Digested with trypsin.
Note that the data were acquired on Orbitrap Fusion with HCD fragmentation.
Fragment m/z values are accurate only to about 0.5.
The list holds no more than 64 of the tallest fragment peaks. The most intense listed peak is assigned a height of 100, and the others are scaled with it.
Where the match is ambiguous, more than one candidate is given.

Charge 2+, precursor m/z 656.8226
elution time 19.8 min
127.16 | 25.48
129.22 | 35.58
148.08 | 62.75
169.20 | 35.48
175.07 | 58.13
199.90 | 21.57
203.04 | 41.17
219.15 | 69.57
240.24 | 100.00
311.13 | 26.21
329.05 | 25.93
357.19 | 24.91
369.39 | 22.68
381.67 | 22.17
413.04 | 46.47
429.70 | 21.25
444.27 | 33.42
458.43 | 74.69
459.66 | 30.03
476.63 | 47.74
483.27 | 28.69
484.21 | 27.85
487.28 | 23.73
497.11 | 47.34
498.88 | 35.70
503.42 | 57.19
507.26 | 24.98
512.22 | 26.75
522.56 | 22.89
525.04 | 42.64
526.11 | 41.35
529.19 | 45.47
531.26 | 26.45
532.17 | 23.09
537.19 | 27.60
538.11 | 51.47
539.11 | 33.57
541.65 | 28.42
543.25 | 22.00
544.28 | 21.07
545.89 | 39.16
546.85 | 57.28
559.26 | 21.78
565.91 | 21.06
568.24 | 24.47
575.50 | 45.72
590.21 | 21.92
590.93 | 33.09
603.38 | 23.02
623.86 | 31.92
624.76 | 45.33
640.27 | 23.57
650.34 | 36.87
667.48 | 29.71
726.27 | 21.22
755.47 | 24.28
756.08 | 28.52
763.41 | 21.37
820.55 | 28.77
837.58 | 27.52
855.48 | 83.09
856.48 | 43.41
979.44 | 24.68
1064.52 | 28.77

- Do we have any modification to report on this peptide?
  No, none.

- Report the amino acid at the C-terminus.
  Glutamate, i.e. E.

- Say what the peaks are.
  y1+ +E = 148.08 | y2+ +A = 219.15 | y5+ +PAA = 458.43 | y6+ +A = 529.19 | b3+ +KAE = 329.05 | b5+ +PA = 497.11 | b6+ +A = 568.24 | b9+ +ESA = 855.48 | b3-H2O+ = 311.13 | b9-H2O+ = 837.58 | b9+ iso1 = 856.48

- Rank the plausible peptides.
  KAEPAAESAPAAAE
Est. probability: 0.99